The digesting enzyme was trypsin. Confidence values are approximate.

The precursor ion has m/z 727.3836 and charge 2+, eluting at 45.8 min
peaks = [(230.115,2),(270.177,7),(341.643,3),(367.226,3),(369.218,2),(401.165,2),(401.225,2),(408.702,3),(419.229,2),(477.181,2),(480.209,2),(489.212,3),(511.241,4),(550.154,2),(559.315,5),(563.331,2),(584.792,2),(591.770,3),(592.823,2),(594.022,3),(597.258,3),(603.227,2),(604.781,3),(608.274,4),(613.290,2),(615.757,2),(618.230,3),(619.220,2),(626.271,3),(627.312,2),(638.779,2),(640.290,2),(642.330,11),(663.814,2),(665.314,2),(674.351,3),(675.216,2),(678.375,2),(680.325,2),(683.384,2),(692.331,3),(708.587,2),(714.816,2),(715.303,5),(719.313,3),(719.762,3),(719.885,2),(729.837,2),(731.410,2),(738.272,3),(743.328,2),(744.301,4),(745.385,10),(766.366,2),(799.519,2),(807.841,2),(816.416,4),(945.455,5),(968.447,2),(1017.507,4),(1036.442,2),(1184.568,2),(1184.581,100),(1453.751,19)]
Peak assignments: 559.315 (y(5)); 674.351 (y(6) +D); 745.385 (y(7) +A); 816.416 (y(8) +A); 945.455 (y(9) +E); 1184.581 (y(12) +PAA); 642.330 (y(13)++ +V); 270.177 (b(3) +VAV); 367.226 (b(4) +P); 1453.751 (precursor)
Peptide call: VAVPAAEAADALAER - 99%
Elemental formula: C62H104N18O22 | Theoretical neutral mass: 1452.7573 Da | Precursor error: -3.2 ppm | Share of listed intensity explained: 56% | Observed mass: 1452.753 Da | Order not fixed by the main ion series: V1-A2, A11-R15